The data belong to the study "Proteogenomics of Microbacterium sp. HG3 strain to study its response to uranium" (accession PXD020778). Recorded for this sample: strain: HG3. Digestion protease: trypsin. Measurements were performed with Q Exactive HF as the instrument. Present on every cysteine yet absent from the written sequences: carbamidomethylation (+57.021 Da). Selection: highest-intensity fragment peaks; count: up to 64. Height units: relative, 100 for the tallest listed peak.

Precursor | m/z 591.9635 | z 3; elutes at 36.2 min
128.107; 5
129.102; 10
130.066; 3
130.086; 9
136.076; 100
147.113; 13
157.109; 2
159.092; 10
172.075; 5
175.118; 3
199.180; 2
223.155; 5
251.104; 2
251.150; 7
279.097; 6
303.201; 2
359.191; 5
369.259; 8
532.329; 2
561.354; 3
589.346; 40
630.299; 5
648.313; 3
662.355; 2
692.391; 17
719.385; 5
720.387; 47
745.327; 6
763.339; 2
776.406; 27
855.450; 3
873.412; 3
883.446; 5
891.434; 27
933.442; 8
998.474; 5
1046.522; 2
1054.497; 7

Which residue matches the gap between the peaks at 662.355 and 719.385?
The peaks are 57.030 apart, matching glycine (G) with residue mass 57.021.

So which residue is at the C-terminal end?
K, lysine.

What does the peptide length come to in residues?
Residues: 15.

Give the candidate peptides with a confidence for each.
RVIYGMYDGGFRPDK
Confidence: firm, 99%
Competing matches: nothing close

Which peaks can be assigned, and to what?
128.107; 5 unknown
129.102; 10 y1-H2O
130.066; 3 unknown
130.086; 9 y1-NH3
136.076; 100 immonium Y
147.113; 13 y1
157.109; 2 unknown
159.092; 10 unknown
172.075; 5 unknown
175.118; 3 unknown
199.180; 2 unknown
223.155; 5 unknown
251.104; 2 int. YD-CO
251.150; 7 unknown
279.097; 6 int. YD
303.201; 2 unknown
359.191; 5 y3
369.259; 8 b3
532.329; 2 b4
561.354; 3 a5
589.346; 40 b5
630.299; 5 b11++
648.313; 3 unknown
662.355; 2 y5
692.391; 17 a6
719.385; 5 y6
720.387; 47 b6
745.327; 6 unknown
763.339; 2 unknown
776.406; 27 y7
855.450; 3 a7
873.412; 3 y8-H2O
883.446; 5 b7
891.434; 27 y8
933.442; 8 unknown
998.474; 5 b8
1046.522; 2 unknown
1054.497; 7 y9

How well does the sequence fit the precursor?
We calculate m/z 591.9629, so the error is +1.0 ppm.

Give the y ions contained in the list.
y1, y3, y5, y6, y7, y8 and y9.

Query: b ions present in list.
b3, b4, b5, b6, b7, b8 and b11.